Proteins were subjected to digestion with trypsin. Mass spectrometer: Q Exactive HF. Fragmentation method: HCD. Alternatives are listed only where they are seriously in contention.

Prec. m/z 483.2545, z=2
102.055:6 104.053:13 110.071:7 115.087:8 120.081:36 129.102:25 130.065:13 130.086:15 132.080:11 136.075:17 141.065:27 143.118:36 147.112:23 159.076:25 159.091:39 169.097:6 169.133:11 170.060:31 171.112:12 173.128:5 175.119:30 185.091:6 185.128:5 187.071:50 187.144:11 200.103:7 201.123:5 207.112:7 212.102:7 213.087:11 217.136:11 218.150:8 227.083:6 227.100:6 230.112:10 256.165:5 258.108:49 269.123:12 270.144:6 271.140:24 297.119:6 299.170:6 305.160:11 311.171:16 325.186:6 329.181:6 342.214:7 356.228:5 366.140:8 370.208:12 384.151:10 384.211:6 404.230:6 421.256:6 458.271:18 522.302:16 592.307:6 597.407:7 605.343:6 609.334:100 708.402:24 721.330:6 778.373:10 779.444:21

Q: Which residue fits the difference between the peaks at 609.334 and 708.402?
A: The observed gap, 99.068, agrees with the residue mass of valine (V), 99.068.

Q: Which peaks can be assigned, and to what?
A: y5 609.334; b2 187.071; b3 258.108; F immonium 120.081; internal-AV-CO 143.118; y1 175.119; a2 159.076; y6 708.402; y7 779.444; y4 522.302; internal-AV 171.112; y2-NH3 305.160; a3 230.112; y5-NH3 592.307; y3-NH3 404.230; y3 421.256; internal-TV 201.123; internal-TV-CO 173.128

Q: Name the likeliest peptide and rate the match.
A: ADAVSTVFR, 0.99

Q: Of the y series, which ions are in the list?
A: y1, y3, y4, y5, y6 and y7.

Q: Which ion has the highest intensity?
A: mz=609.334; ion=y5; description=the last 5 residues (STVFR), charge 1+